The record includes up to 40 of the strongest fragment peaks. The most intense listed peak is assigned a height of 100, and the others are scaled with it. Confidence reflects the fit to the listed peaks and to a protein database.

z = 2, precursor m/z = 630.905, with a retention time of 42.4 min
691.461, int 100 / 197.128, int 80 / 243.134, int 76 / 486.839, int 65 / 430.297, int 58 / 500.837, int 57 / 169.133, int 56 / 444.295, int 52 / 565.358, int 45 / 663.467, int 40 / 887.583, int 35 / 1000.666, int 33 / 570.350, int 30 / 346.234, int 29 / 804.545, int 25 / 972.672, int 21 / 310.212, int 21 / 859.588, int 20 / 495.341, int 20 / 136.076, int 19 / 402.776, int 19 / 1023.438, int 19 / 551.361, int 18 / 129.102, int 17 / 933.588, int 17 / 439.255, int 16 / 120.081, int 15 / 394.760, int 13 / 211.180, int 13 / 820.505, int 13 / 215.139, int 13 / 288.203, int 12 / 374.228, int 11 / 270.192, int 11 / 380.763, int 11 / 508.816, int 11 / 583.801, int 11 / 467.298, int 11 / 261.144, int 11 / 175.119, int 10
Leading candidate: RLPKPVPVIEL [almost certain]
Modified residues: none
Elemental formula: C60H105N15O14
Protein match: Enoyl-[acyl-carrier-protein] reductase [NADH] (fabI, D6BBL6)
Protein's organism: Streptomyces albidoflavus
Measured neutral mass: 1259.795 Da
Peptide ends: one end was not made by the enzyme
Residues whose order the peaks leave open: R1-L2, P3-K4, P5-V6
Assigned peaks: y2 at 261.144 | y3 at 374.228 | y5 at 570.350 | b2 at 270.192 | b4 at 495.341 | b6 at 691.461 | b6++ at 346.234 | b7++ at 394.760 | b8 at 887.583 | b8++ at 444.295 | b9 at 1000.666 | b9++ at 500.837 | b10++ at 565.358 | y2-H2O at 243.134 | a6 at 663.467 | a8 at 859.588 | a9 at 972.672 | int. PV-CO at 169.133 | int. PV at 197.128 | int. PVI at 310.212 | int. PVIE at 439.255

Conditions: For digestion, trypsin was used. The instrument was Orbitrap Exploris 480, and the fragmentation method was HCD.